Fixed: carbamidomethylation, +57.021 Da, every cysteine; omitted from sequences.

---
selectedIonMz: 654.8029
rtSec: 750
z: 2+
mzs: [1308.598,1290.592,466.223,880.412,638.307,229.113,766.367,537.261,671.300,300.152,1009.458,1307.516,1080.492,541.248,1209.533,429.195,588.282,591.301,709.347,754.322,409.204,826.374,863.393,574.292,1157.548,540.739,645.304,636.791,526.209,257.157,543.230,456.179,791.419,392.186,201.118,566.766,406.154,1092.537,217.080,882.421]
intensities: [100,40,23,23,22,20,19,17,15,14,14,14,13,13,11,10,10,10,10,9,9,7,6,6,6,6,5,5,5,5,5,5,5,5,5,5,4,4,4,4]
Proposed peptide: VEAENGATAGKFD, 99%
Modified residues: none | Chemical formula: C55H85N15O22 | Theoretical neutral mass: 1307.5994 Da | Precursor error: -6.2 ppm | Bonds covered: 11 of 12 | Precursor neutral mass: 1307.591 Da | Specificity: one end was not made by the enzyme | Residues whose order the peaks leave open: K11-F12
What each peak is: {"1308.598": "parent", "466.223": "y4", "880.412": "y9", "638.307": "y6", "229.113": "b2", "766.367": "y8", "537.261": "y5", "671.300": "b7", "300.152": "b3", "1009.458": "y10", "1080.492": "y11", "1209.533": "y12", "429.195": "b4", "588.282": "b12^2", "709.347": "y7", "754.322": "b8-H2O", "409.204": "y3", "863.393": "y9-NH3", "1157.548": "b12-H2O", "540.739": "y11^2", "526.209": "b5-NH3", "257.157": "int AGK", "543.230": "b5", "392.186": "y3-NH3", "201.118": "a2"}

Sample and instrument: Enzyme used for proteolysis: trypsin.